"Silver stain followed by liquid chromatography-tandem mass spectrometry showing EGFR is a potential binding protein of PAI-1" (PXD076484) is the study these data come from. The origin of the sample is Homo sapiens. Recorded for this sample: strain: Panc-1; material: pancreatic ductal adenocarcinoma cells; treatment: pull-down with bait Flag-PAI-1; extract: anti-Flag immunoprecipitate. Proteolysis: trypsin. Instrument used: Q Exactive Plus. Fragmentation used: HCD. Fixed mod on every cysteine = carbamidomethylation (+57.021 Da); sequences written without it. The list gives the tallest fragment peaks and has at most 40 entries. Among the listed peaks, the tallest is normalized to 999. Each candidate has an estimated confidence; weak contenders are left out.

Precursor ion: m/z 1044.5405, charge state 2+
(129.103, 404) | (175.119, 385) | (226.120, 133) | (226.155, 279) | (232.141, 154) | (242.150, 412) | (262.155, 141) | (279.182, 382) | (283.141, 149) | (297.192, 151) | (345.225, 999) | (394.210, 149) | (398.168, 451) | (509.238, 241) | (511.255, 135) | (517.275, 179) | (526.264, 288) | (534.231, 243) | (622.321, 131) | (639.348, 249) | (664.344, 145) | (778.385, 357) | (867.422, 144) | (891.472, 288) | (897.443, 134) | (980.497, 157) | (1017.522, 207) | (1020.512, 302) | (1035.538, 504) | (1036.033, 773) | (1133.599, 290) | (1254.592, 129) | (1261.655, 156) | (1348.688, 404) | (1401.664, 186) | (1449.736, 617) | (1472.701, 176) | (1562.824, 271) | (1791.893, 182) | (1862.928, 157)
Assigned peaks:
y1+ +R: 175.12
y2+ +G: 232.14
y3+ +L: 345.23
y5+ +GD: 517.28
y6+ +F: 664.34
y7+ +N: 778.39
y8+ +I: 891.47
y9+ +E: 1020.51
y10+ +L: 1133.60
y11+ +Q: 1261.66
y12+ +S: 1348.69
y13+ +T: 1449.74
y14+ +I: 1562.82
y16+ +ND: 1791.89
y17+ +A: 1862.93
y18++ +P: 980.50
b2+ +KP: 226.16
b3+ +A: 297.19
b5+ +ND: 526.26
b6+ +I: 639.35
b3-H2O+: 279.18
b4-NH3+: 394.21
b5-NH3+: 509.24
b6-NH3+: 622.32
precursor-H2O++: 1035.54
precursor-NH3++: 1036.03
int(QL): 242.15
int(PAN): 283.14
int(PAND): 398.17
int(PANDI): 511.26
Candidates:
1) KPANDITSQLEINFGDLGR [probable]
PTMs: none
Molecular formula: C90H146N26O31
Calculated mass: 2087.0647 Da
Mass error: +0.8 ppm
Share of listed intensity explained: 83%
Bond coverage: 16 of 18
Order not fixed by the main ion series: N4-D5, G15-D16